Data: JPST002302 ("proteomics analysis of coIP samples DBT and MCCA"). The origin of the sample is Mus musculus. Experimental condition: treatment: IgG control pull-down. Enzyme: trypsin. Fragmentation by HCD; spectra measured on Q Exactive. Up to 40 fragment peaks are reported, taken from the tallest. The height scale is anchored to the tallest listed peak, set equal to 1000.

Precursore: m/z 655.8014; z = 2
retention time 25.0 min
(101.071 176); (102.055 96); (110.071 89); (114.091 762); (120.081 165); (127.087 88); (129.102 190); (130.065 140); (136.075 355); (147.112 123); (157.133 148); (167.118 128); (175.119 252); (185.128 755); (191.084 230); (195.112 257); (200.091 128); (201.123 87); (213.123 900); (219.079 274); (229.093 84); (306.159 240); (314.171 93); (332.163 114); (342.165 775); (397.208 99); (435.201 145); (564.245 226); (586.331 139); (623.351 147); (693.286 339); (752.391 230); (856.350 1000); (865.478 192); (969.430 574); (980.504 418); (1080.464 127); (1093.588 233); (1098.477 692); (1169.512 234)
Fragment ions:
m/z 175.119: y1 +R
m/z 306.159: y2 +M
m/z 435.201: y3 +E
m/z 564.245: y4 +E
m/z 693.286: y5 +E
m/z 856.350: y6 +Y
m/z 969.430: y7 +L
m/z 1098.477: y8 +E
m/z 1169.512: y9 +A
m/z 213.123: b2 +[+42.0106]-VA
m/z 342.165: b3 +E
m/z 1080.464: y8-H2O
m/z 195.112: b2-H2O
m/z 114.091: a1
m/z 185.128: a2
m/z 314.171: a3
m/z 102.055: imm E
m/z 136.075: imm Y
Putative peptide: [+42.0106]-VAELYEEEMR
Probability correct: 80%
Next best: something unlisted [20%]